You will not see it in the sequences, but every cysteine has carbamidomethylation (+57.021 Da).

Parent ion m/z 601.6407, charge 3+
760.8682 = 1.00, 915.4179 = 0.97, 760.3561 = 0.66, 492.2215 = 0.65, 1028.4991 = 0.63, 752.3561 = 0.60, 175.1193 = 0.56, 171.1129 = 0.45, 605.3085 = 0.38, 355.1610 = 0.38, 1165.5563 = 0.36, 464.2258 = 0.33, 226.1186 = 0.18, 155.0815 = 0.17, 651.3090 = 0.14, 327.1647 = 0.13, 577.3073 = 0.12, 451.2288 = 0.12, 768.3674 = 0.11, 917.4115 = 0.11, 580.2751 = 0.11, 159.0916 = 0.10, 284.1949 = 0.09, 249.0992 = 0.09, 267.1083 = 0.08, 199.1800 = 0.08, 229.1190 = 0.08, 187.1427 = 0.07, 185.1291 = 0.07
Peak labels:
y(1): 175.1193
y(3): 451.2288
y(3) 2+: 226.1186
y(4): 580.2751
y(5): 651.3090
y(6): 752.3561
y(7): 915.4179
y(8): 1028.4991
y(9): 1165.5563
y(13) 2+: 760.3561
b(2): 171.1129
b(3): 284.1949
PG internal: 155.0815
EH-H2O internal: 249.0992
EH internal: 267.1083
PGAE internal: 355.1610
PGAEH internal: 492.2215
Suggested sequence: LGLPGAEHLYTAEFER
Reliability: 99%
Modified residues: none
Calculated monoisotopic mass: 1801.8999 Da
Mass error: +0.2 ppm
Intensity explained: 71%
Neutral mass: 1801.900 Da
Residues the ladder does not order: L1-G2, P4-E7, F14-E15

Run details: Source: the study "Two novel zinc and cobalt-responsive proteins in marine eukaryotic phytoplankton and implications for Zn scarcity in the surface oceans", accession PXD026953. Recorded for this sample: organism: Thalassiosira pseudonana; strain: CCMP1335; material: whole cells; treatment: cobalt added (no zinc); time: log phase; medium: EDTA-buffered trace metal seawater medium. Protease: trypsin. Instrument for these spectra: Q Exactive.